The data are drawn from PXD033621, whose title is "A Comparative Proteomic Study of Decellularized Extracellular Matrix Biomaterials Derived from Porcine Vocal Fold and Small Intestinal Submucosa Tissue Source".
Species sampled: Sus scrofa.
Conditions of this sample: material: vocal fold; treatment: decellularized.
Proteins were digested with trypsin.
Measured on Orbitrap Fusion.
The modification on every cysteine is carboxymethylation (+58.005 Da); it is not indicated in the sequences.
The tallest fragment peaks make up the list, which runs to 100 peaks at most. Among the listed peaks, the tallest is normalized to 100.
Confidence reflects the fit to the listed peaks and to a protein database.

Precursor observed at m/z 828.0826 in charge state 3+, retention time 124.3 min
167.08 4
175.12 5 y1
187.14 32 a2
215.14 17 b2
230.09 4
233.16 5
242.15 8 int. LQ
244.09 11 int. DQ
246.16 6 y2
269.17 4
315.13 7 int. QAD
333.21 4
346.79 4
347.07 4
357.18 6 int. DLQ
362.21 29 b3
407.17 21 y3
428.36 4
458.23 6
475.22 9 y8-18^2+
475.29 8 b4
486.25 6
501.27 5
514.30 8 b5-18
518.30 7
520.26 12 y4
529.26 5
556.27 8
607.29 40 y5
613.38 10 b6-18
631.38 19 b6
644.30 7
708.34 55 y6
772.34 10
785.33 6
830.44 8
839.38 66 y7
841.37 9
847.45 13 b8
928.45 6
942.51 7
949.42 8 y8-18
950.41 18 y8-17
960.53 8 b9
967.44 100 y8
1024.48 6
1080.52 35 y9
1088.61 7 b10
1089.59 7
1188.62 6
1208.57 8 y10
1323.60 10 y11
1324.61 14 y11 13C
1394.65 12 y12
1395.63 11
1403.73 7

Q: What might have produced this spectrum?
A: TLFLGVTDLQADQIQMTSLCAR (99%)

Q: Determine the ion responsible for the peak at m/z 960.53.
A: The ion b9 accounts for m/z 960.53: the first 9 residues (TLFLGVTDL), charge 1+.

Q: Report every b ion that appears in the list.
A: b2, b3, b4, b6, b8, b9 and b10.